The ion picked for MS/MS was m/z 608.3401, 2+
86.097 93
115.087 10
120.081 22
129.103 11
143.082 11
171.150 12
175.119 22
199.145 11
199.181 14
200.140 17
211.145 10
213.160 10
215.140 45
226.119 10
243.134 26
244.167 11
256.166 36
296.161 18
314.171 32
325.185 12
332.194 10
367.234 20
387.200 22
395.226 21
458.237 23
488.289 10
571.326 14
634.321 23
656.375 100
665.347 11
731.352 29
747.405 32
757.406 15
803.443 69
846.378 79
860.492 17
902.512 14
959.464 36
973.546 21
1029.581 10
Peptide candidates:
1) ELAVFPAGVANK: secure, 99%
Modifications: none
Monoisotopic mass: 1214.6659 Da
Precursor error: -0.2 ppm
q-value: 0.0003
Fragment matches:
y3: 332.194
y5: 488.289
y7: 656.375
y8: 803.443
y9: 902.512
y10: 973.546
b2: 243.134
b3: 314.171
y1-18: 129.103
b3-18: 296.161
b4-18: 395.226
a2: 215.140
int PAG: 226.119
int PAGV: 325.185
imm L/I: 86.097
imm F: 120.081

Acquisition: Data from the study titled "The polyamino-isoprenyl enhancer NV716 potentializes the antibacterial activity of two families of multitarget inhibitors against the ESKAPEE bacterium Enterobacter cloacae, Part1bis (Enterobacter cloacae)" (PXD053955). Taxonomy: Enterobacter cloacae. The protein sample was treated with trypsin for digestion. The experiment used Q Exactive Plus as its mass spectrometer. Where isotope peaks gave a fragment's charge, it was converted to its singly charged m/z.